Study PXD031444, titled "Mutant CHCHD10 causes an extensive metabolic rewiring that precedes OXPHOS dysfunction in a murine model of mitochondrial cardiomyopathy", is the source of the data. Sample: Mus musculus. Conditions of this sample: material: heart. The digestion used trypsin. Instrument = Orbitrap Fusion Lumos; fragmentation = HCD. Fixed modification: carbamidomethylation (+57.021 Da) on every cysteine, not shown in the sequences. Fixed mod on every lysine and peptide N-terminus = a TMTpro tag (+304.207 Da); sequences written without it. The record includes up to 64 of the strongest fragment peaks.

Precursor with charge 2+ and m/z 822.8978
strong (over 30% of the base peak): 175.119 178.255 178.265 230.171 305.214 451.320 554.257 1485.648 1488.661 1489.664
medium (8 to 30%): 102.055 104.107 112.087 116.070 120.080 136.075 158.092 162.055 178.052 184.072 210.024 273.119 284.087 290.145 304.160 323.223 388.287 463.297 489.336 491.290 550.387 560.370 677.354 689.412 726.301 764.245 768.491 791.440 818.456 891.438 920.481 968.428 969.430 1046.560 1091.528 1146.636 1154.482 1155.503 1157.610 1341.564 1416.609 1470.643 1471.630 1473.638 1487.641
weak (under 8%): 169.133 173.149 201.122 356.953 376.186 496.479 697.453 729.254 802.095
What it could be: {"WGELEGDTYDR": "99%"}
Mods: only the fixed ones
Theoretical neutral mass: 1643.7752 Da
Precursor mass error: +3.5 ppm
Matched intensity: 32%
Backbone bonds with an ion: 6 of 10
From protein: 5-cytosine rRNA methyltransferase NSUN4 (Nsun4, Q9CZ57)
Taxon: Mus musculus
Precursor neutral mass: 1643.781 Da
Residues the ladder does not order: G2-E3, L4-E5, G6-D7, T8-Y9
Ion assignments:
  102.06 immonium E
  112.09 immonium R-NH3
  136.08 immonium Y
  158.09 y1-NH3
  175.12 y1
  273.12 y2-NH3
  290.15 y2
  305.21 cleaved tag
  463.30 a1
  491.29 b1
  554.26 y4
  677.35 b3
  726.30 y6
  968.43 y8
  969.43 y8 M+1
  1091.53 b7
  1154.48 y10